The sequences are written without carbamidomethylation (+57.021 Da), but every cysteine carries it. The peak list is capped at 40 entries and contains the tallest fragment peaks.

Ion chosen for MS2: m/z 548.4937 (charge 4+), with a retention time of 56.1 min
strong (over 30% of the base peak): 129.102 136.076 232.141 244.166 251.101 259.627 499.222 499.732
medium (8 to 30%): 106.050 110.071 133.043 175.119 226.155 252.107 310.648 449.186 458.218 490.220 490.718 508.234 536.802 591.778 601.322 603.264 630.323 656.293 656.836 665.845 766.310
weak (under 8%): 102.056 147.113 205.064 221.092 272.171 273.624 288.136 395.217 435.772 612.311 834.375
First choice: NHAGS[Phospho]PGCEESDAGKEKLPK, probability 0.99
Formula: C86H140N27O36PS
Calculated mass: 2189.9413 Da
Cleavages seen: 7 of 19
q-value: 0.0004
Protein's organism: Homo sapiens
Precursor neutral mass: 2189.946 Da
Residues the ladder does not order: N1-H2, A3-C8, S11-D12, A13-L18
Identified fragments:
102.056,immonium E
110.071,immonium H
129.102,y1-H2O
133.043,immonium C(cam)
147.113,y1
226.155,y2-H2O
244.166,y2
252.107,b2
273.624,b6-H3PO4++
435.772,y8++
449.186,b5-H3PO4
536.802,y10++
601.322,y11++
603.264,b7-H3PO4
656.836,y12-H2O++
665.845,y12++

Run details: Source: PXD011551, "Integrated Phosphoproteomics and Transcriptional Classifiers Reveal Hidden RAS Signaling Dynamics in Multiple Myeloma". Sample from Homo sapiens. Conditions of this sample: health: multiple myeloma; strain: MM.1S; extract: phosphopeptide enrichment (Fe3+-IMAC). Protein cleavage by trypsin. The fragmentation method was HCD, and the measurements were made on Q Exactive Plus.